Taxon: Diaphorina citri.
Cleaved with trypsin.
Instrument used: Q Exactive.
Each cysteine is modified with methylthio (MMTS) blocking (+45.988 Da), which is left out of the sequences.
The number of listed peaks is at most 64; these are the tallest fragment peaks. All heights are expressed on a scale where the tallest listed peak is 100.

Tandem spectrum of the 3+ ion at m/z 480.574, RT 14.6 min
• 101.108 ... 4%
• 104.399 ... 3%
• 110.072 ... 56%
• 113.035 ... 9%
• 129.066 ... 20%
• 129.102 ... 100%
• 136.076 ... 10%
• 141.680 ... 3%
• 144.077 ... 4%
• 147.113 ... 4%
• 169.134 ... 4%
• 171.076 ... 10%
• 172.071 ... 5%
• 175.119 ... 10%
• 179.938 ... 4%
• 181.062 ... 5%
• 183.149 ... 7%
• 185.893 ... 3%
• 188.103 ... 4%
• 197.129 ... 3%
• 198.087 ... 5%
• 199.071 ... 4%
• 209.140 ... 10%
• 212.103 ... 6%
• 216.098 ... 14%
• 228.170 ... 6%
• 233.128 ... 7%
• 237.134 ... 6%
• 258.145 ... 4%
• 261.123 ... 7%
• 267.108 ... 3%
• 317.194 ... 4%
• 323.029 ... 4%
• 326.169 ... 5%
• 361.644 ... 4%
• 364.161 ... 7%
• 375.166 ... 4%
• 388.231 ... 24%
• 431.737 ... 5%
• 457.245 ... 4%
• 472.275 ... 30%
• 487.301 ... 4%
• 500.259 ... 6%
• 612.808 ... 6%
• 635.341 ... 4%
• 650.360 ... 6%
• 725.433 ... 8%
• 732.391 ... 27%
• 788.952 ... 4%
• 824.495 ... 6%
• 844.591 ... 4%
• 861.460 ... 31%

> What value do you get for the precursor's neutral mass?
From (m/z − 1.00728) × 3 we get 1438.700 Da.

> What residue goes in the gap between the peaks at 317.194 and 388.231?
A gap of 71.037 fits alanine (A), residue mass 71.037.

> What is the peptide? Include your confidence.
TNPEHPNYVAAAR
Conf.: 0.99
Alternative assignments: none

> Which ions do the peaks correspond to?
{"imm(H)": 110.072, "imm(Y)": 136.076, "y1": 175.119, "a2": 188.103, "b2-H2O": 198.087, "b2-NH3": 199.071, "b2": 216.098, "y3": 317.194, "int(PEH)": 364.161, "int(PNY)": 375.166, "y4": 388.231, "y5": 487.301, "y11++": 612.808, "y6": 650.360, "y8": 861.460}

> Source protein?
LOW QUALITY PROTEIN: cytosolic non-specific dipeptidase-like (LOC103517370, A0A3Q0JA43), residues 302 to 314.

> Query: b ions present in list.
b2.